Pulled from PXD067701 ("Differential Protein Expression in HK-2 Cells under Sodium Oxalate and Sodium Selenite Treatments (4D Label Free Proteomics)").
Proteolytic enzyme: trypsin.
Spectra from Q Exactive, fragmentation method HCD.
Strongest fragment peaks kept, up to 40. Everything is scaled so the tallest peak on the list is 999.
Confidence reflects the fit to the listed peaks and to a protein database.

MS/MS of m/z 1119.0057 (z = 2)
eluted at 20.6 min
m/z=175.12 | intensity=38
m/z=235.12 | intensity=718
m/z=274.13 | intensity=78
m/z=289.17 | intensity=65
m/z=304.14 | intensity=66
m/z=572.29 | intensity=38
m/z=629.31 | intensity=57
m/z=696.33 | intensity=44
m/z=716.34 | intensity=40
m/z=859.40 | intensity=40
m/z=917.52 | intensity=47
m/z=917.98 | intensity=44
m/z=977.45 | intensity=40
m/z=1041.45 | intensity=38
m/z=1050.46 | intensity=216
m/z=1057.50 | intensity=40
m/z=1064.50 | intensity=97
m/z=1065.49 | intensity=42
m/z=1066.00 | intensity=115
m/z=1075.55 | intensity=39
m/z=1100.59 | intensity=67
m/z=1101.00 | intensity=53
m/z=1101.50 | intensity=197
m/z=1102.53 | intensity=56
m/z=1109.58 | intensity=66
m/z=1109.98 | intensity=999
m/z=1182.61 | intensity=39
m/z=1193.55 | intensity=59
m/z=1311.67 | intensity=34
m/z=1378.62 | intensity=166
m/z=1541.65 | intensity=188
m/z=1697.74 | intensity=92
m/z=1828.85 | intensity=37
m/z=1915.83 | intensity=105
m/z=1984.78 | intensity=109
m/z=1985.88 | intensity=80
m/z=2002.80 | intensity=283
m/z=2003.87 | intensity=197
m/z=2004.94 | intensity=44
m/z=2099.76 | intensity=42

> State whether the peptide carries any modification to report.
No modifications to list.

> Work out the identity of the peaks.
y1 +R at 175.12, y2 +N at 289.17, y5 +PGE at 572.29, y6 +G at 629.31, y7 +S at 716.34, y10 +GGF at 977.45, y11 +S at 1064.50, y14 +GQE at 1378.62, y15 +Y at 1541.65, y17 +GV at 1697.74, y19 +SM at 1915.83, y21++ +PS at 1050.46, b2 +HP at 235.12, b7 at 696.33, y20-NH3 at 1985.88, y21-H2O++ at 1041.45, b3-H2O at 304.14, precursor-H2O++ at 1109.98

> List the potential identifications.
HPSSMGVYGQESGGFSGPGENR
Match probability: 99%
Also possible: n/a

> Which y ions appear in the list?
y1, y2, y5, y6, y7, y10, y11, y14, y15, y17, y19 and y21.

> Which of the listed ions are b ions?
b2 and b7.

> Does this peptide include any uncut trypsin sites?
None.

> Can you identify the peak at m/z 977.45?
m/z 977.45 is y10: the last 10 residues (GGFSGPGENR), charge 1+.